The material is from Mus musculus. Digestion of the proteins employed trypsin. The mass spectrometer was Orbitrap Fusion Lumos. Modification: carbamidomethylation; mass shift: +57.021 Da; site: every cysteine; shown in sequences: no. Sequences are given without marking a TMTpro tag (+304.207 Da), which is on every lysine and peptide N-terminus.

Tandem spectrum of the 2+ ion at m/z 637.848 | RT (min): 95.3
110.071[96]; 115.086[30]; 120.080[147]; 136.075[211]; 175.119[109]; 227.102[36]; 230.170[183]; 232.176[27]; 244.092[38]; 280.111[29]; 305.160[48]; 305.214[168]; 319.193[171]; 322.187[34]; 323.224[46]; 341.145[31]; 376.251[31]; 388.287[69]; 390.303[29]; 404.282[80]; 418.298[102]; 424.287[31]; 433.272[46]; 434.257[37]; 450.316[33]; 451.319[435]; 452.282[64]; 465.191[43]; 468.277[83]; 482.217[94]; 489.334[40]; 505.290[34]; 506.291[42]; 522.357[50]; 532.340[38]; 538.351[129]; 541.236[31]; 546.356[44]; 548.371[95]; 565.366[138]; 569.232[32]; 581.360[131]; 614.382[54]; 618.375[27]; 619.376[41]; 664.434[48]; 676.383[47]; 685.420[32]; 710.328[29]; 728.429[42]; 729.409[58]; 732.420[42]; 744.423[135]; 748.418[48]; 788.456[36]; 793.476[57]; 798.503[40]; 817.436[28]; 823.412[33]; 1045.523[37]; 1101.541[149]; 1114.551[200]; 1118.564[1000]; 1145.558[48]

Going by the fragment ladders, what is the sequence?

The precursor ion (m/z 637.848, charge 2+) has a neutral mass of 1273.681 Da.

y-ion series, C-terminus onward, starting at 19.018 (water plus a proton):
y1 175.119: +156.101 = R
y2 322.187: +147.068 = F
y3 482.217: +160.030 = C(+57.02)
y5 710.328: +228.111 = a gap that could be D + L/I, or E + V, or M + P
y6 823.412: +113.084 = L/I
End of the y ladder to MH+: 451.28 = F with the terminal +304.21

For the b series, read from the N-terminus and start from a proton (1.007):
b1 452.282: +451.275 = F with the terminal +304.21
b2 565.366: +113.084 = L/I
b3 664.434: +99.068 = V
b4 793.476: +129.042 = E
Taking water and the last b ion from MH+ leaves 463.20 = an unread stretch

The peptide comes out as FLVECFR, calculated mass 1273.681 Da. Caveat: nothing in these steps tells L from I.

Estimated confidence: confident
Matched peaks:
120.080  imm. F
175.119  y1
305.160  y2-NH3
305.214  tag ion
322.187  y2
424.287  a1
452.282  b1
465.191  y3-NH3
482.217  y3
565.366  b2
664.434  b3
710.328  y5
793.476  b4
823.412  y6